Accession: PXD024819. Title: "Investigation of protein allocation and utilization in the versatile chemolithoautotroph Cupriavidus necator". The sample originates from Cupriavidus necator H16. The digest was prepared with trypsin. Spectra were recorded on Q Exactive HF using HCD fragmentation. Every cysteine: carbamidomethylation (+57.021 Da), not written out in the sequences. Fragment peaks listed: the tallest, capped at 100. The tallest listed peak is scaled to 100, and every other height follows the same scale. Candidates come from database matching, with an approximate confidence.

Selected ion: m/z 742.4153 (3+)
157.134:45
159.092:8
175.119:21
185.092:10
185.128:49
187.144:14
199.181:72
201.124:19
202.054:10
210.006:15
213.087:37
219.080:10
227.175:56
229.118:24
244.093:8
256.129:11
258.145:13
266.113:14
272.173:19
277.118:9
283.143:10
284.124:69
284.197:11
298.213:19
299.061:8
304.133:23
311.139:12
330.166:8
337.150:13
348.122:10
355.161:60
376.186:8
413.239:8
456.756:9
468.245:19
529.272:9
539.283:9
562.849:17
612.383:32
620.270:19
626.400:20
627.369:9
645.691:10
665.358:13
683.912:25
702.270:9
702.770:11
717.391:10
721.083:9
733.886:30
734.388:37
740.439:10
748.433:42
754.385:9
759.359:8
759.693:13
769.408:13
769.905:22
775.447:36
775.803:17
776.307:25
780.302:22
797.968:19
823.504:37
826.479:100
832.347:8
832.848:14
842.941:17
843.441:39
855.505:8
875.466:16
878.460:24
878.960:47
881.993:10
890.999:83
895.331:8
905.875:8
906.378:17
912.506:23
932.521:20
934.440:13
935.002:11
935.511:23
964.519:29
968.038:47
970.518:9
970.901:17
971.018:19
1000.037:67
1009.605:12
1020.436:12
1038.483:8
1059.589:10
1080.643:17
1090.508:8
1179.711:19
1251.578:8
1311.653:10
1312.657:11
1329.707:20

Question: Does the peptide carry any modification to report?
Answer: Affirmative: oxidation on M4.

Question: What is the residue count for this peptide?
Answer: 21 residues in total.

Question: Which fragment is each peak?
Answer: 175.12 y(1) | 855.51 y(9) | 562.85 y(11)²⁺ | 627.37 y(12)²⁺ | 683.91 y(13)²⁺ | 748.43 y(14)²⁺ | 797.97 y(15)²⁺ | 826.48 y(16)²⁺ | 891.00 y(17)²⁺ | 964.52 y(18)²⁺ | 1000.04 y(19)²⁺ | 227.18 b(2) | 298.21 b(3) | 612.38 y(6)-H2O | 740.44 y(8)-H2O | 881.99 y(17)-H2O²⁺ | 932.52 y(18)-CH4SO²⁺ | 968.04 y(19)-CH4SO²⁺ | 199.18 a(2) | 721.08 precursor-CH4SO³⁺ | 348.12 internal AM[Oxidation]E

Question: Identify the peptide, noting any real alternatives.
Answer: LLAM[Oxidation]EGVELEIRPGALSAIAR
Assignment confidence: 99%
Close rivals: none

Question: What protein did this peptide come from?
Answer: ATP-dependent Clp protease ATP-binding subunit ClpX (clpX, Q0KBK3), residues 341 to 361.

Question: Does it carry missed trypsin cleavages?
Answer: There are none.